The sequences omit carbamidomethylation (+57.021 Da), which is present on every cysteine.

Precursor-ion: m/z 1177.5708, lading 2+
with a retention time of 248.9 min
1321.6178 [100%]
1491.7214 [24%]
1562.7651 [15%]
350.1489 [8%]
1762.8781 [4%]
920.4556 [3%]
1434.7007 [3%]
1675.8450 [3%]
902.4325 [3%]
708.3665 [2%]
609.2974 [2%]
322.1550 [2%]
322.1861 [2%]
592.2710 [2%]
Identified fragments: a2 (322.1550), y2 (322.1861), b2 (350.1489), b4 (592.2710), y5 (609.2974), y6 (708.3665), b8-H2O (902.4325), b8 (920.4556), y11 (1321.6178), y12 (1434.7007), y13 (1491.7214), y14 (1562.7651), y15 (1675.8450), y16 (1762.8781)
Leading candidate: YWLESLAGIPCQVEVASEFR
Est. probability: 0.90
Alternatives: nothing close
Modifications: only the fixed ones
Theoretical neutral mass: 2353.1413 Da
Matched intensity: 100%
Bonds covered: 10 of 19
Source protein: Glutamine--fructose-6-phosphate aminotransferase [isomerizing] (glmS, Q88BX8)
Protein's organism: Pseudomonas putida

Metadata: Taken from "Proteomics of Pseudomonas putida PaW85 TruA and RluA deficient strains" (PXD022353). The sample originates from Pseudomonas putida KT2440. Sample details: strain: PaW85 (KT2440 isogenic); material: whole cells; genotype: wild type; medium: M9 glucose + casamino acids; time: mid-log phase. The proteins underwent trypsin digestion. The instrument in this experiment was LTQ Orbitrap XL.